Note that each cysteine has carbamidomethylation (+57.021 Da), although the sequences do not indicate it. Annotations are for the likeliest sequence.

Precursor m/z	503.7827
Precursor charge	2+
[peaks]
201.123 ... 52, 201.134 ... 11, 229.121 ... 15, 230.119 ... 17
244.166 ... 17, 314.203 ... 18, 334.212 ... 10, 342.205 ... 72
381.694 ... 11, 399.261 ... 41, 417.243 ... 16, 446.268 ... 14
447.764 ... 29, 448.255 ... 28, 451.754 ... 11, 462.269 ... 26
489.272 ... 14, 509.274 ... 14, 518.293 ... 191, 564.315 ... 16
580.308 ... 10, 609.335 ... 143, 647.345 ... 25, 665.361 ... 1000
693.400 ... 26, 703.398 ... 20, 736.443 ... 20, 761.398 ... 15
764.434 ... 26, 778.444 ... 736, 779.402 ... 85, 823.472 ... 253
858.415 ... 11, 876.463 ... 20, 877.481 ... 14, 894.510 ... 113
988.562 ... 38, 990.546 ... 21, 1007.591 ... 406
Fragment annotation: 518.29 (y3); 665.36 (y4); 778.44 (y5); 446.27 (y6^2+); 229.12 (b2); 342.21 (b3); 489.27 (b4); 703.40 (b5); 647.35 (y4-H2O); 201.12 (a2); 314.20 (a3)
Best candidate: DLIFK[+86.0368]ER
ID confidence: 0.90
Molecular formula: C46H75N11O14 | Matched intensity: 60% | Observed mass: 1005.551 Da

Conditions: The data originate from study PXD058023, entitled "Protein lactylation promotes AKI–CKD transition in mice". The sample was prepared from Mus musculus. Digest: trypsin. Acquisition was done on timsTOF Pro. Where isotope peaks gave a fragment's charge, it was converted to its singly charged m/z.